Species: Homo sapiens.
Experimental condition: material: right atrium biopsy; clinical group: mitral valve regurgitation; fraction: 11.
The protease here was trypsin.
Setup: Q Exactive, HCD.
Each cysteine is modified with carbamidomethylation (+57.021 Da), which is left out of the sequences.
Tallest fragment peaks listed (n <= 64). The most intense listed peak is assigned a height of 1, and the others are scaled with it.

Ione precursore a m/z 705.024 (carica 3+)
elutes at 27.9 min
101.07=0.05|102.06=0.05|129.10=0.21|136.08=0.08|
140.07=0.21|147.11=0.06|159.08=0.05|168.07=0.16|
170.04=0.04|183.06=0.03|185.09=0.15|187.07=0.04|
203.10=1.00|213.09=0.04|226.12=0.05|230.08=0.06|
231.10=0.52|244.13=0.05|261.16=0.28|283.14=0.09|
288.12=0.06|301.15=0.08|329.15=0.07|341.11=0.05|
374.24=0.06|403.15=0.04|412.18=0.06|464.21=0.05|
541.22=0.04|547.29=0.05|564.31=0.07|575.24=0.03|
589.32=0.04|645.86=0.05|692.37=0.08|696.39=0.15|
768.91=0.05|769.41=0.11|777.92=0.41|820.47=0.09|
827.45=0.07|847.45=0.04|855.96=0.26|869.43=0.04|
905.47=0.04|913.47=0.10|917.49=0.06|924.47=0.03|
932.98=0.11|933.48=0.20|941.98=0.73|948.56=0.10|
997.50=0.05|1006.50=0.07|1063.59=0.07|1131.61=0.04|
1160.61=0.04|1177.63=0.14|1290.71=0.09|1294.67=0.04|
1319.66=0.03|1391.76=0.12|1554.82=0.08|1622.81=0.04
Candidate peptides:
1) TEGDGVYTLNDKKQW[+3.9949]INK	fairly high
Elemental formula: C92H145N25O32; Calculated mass: 2112.0487 Da; Share of listed intensity explained: 82%; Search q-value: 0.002; Stretches of unproven order: none
Peak assignments: 101.07 = Q immonium, 102.06 = E immonium, 129.10 = y1-H2O, 136.08 = Y immonium, 147.11 = y1, 159.08 = EG-CO internal, 187.07 = EG internal, 203.10 = a2, 213.09 = b2-H2O, 230.08 = ND internal, 231.10 = b2, 244.13 = y2-NH3, 261.16 = y2, 288.12 = b3, 329.15 = GDGV internal, 374.24 = y3, 403.15 = b4, 541.22 = b6-H2O, 547.29 = y4-NH3, 564.31 = y4, 589.32 = y9++, 645.86 = y10++, 692.37 = y5, 696.39 = y11++, 768.91 = y12-H2O++, 769.41 = y12-NH3++, 777.92 = y12++, 820.47 = y6, 827.45 = y13++, 847.45 = y14-NH3++, 855.96 = y14++, 913.47 = y15++, 932.98 = y16-H2O++, 933.48 = y16-NH3++, 941.98 = y16++, 948.56 = y7, 997.50 = y17-H2O++, 1006.50 = y17++, 1063.59 = y8, 1160.61 = y9-NH3, 1177.63 = y9, 1290.71 = y10, 1391.76 = y11, 1554.82 = y12